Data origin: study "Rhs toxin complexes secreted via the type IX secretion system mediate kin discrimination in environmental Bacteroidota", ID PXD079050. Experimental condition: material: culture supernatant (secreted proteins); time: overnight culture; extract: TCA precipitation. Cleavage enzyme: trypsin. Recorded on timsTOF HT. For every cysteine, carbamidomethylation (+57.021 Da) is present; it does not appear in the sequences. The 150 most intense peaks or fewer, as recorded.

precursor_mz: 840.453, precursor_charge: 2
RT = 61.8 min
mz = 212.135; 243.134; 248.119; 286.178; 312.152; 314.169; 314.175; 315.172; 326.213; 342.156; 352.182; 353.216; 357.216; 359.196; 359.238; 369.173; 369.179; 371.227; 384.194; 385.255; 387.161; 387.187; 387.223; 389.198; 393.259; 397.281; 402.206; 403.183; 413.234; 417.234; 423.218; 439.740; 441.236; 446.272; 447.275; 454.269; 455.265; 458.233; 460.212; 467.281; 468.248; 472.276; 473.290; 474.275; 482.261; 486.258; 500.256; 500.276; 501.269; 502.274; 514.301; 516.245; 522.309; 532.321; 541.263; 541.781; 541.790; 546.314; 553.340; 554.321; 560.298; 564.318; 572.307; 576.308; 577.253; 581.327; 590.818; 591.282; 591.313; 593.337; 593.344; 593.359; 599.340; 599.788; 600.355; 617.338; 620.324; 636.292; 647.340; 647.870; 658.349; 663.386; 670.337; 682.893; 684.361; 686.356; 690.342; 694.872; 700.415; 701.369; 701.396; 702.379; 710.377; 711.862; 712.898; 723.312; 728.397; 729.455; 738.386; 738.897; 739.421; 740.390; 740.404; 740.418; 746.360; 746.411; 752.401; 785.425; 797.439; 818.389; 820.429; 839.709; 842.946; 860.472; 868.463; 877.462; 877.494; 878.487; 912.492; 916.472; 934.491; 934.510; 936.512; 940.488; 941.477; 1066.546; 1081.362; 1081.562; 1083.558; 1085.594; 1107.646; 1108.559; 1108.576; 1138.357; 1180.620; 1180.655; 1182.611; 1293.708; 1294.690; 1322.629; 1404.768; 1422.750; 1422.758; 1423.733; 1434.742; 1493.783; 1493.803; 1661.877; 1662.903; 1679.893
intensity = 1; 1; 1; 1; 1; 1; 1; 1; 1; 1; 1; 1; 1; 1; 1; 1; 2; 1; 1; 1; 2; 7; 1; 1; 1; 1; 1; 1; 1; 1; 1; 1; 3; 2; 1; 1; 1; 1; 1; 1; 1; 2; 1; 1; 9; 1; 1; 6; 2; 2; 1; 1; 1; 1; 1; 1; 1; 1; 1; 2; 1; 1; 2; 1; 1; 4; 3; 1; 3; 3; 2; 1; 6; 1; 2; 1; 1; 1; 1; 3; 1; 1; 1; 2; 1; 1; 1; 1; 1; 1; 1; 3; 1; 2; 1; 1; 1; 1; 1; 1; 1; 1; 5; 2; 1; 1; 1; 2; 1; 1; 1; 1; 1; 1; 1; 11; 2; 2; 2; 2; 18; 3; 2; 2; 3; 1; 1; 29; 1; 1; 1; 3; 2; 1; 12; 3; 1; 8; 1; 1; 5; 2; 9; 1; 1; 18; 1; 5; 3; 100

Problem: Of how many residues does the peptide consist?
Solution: Residues: 15.

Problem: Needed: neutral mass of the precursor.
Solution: Neutral mass = 2 × (m/z − 1.00728) = 1678.891 Da.

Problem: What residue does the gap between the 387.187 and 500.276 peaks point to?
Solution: The two peaks differ by 113.089; this matches leucine or isoleucine (L/I), residue mass 113.084.

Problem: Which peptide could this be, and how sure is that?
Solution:
#1 SVAELVFGHFFSLAR, 99%

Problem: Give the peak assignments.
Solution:
* 1679.89 = parent
* 1081.56 = y9
* 1493.78 = y13
* 934.49 = y8
* 1180.62 = y10
* 877.46 = y7
* 482.26 = b5-H2O
* 1293.71 = y11
* 387.19 = b4
* 500.28 = b5
* 599.34 = b6
* 740.40 = y6
* 1404.77 = y12-H2O
* 581.33 = b6-H2O
* 593.34 = y5
* 590.82 = y10^2
* 912.49 = a9
* 446.27 = y4
* 472.28 = a5
* 785.43 = b8-H2O
* 1422.75 = y12
* 940.49 = b9
* 369.18 = b4-H2O
* 916.47 = y8-H2O
* 342.16 = internal FGH
* 243.13 = internal EL
* 738.39 = y13-H2O^2
* 447.28 = y4 iso1
* 746.41 = b7
* 314.17 = internal AEL
* 576.31 = y5-NH3
* 359.24 = y3
* 728.40 = b7-H2O
* 1434.74 = b13
* 738.90 = y13-NH3^2

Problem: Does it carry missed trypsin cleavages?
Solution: Zero.

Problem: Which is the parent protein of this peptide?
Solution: 3-phosphoglycerate dehydrogenase (D1631_10110, A0A3M7TH80), residues 100 to 114 (not unique: other genes encoding it, 1).